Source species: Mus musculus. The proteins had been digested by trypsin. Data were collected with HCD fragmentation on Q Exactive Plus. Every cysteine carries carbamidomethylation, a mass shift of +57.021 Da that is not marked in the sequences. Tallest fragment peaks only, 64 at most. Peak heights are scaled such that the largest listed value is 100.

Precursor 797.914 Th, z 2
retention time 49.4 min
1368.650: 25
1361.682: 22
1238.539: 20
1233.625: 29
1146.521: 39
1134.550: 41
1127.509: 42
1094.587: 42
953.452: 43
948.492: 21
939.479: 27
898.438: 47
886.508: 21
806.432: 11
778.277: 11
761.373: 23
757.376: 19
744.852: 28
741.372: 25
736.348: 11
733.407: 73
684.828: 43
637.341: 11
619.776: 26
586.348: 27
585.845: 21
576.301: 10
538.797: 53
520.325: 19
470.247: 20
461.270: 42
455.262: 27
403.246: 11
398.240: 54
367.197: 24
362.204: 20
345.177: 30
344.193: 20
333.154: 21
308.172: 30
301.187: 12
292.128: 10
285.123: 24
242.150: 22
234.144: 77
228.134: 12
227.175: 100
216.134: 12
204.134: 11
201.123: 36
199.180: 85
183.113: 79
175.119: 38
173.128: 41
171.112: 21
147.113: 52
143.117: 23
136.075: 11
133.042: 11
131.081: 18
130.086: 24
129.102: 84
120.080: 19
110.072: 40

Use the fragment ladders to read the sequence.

For the precursor at m/z 797.914 in charge state 2+, the neutral mass is 1593.813 Da.

y ions read from the C-terminal end; the starting point is water plus a proton (19.018):
y1 147.113: +128.095 = K
y2 234.144: +87.031 = S
y3 362.204: +128.060 = Q
y4 461.270: +99.066 = V
y5 576.301: +115.031 = D
y7 761.373: +185.072 = possibly A + N, or G + Q
y8 898.438: +137.065 = H
y10 1127.509: +229.071 = possibly D + N
y12 1368.650: +241.141 = possibly L/I + Q
Intact peptide (MH+) less the final y ion: 226.17 = a mass that would fit L/I + L/I

b-ion series, N-terminus onward, starting at 1.007 (a proton):
b2 227.175: +226.168 = a mass that would fit L/I + L/I
b(n) 948.492: +721.317 = a stretch that the mass alone does not identify
b(n) 1134.550: +186.058 = possibly A + D, or E + G
b(n) 1233.625: +99.075 = V
b(n) 1361.682: +128.057 = Q
(MH+ - H2O) less the final b ion: 215.13 = possibly K + S

b 948.492 plus y 761.373 differs from the neutral mass plus two protons by 114.04 = N
b 948.492 plus y 576.301 differs from the neutral mass plus two protons by 71.03 = A

The steps fix <226.168><241.141><229.071>HNADVQSK, where a mass stands for residues that they leave open.

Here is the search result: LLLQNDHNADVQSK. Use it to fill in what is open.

LL accounts for the 226.168 gap (calc. 226.168).
LQ accounts for the 241.141 gap (calc. 241.143).
ND accounts for the 229.071 gap (calc. 229.070).
Peptide mass: 1593.811 Da (calculated).

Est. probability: 99%
Interpreted peaks: 110.07 = immonium H; 129.10 = y1-H2O; 130.09 = y1-NH3; 147.11 = y1; 199.18 = a2; 216.13 = y2-H2O; 227.18 = b2; 228.13 = VQ internal; 234.14 = y2; 242.15 = LQ internal; 344.19 = y3-H2O; 345.18 = y3-NH3; 362.20 = y3; 461.27 = y4; 576.30 = y5; 619.78 = y11-NH3^2; 684.83 = y12^2; 741.37 = y13^2; 761.37 = y7; 898.44 = y8; 948.49 = b8; 1127.51 = y10; 1134.55 = b10; 1233.63 = b11; 1238.54 = y11-NH3; 1361.68 = b12; 1368.65 = y12